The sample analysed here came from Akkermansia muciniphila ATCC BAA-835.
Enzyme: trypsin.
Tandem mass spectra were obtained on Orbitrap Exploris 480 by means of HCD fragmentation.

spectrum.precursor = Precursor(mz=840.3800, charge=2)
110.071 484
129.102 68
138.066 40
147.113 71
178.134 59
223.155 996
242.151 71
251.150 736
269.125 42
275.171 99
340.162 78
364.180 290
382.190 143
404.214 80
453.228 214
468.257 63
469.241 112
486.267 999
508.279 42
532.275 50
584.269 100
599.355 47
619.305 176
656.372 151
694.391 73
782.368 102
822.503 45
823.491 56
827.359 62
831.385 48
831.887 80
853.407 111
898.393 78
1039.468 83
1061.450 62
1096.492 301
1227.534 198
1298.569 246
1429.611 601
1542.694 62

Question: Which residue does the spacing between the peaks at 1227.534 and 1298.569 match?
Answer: It works out to 71.035, which fits alanine (A) (residue mass 71.037).

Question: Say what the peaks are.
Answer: [(147.113, "y(1)"), (275.171, "y(3)"), (404.214, "y(4)"), (532.275, "y(5)"), (619.305, "y(6)"), (782.368, "y(7)"), (853.407, "y(8)"), (1039.468, "y(10)"), (1096.492, "y(11)"), (1227.534, "y(12)"), (1298.569, "y(13)"), (1429.611, "y(14)"), (1542.694, "y(15)"), (251.150, "b(2)"), (382.190, "b(3)"), (453.228, "b(4)"), (584.269, "b(5)"), (827.359, "b(8)"), (898.393, "b(9)"), (1061.450, "b(10)"), (129.102, "y(1)-H2O"), (364.180, "b(3)-H2O"), (223.155, "a(2)"), (110.071, "Imm-H")]

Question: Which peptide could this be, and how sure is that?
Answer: HIMAMGGEAYSQEGAK 0.99